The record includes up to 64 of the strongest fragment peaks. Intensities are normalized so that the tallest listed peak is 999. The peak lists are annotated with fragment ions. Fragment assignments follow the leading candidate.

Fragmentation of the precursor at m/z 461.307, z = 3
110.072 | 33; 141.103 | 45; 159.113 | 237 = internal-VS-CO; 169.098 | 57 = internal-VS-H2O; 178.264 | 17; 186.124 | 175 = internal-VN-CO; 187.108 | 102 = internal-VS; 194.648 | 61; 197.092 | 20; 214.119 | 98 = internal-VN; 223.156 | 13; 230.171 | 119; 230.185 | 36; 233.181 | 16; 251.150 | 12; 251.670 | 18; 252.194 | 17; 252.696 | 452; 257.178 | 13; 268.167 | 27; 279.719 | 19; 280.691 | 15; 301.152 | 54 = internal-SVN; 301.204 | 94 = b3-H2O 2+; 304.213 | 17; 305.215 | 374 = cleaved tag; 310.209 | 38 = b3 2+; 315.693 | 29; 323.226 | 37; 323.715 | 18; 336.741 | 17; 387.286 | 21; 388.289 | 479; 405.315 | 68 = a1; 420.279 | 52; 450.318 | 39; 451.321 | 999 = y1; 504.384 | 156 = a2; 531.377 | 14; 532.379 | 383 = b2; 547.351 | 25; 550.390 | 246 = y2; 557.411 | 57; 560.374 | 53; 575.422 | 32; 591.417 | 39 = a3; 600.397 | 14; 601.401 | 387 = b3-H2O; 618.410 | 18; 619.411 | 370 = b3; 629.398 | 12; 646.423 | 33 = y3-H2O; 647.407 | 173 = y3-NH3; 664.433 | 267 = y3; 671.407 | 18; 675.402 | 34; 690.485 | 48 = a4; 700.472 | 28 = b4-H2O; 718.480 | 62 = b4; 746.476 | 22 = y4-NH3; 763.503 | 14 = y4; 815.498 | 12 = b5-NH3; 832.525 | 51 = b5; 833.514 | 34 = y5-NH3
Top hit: K[TMTpro]VSVNVK[TMTpro]
Conf.: favoured
Alternatives: [TMTpro]-KVSVNVK[TMTpro] (outside chance)
Localization is not certain.
Observed mass: 1380.899 Da

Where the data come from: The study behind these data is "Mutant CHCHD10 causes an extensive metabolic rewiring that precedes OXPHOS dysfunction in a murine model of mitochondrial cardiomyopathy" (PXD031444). The biological material was derived from Mus musculus. Experimental condition: material: heart. The sample was digested using trypsin. Run on Orbitrap Fusion Lumos, fragmented with HCD.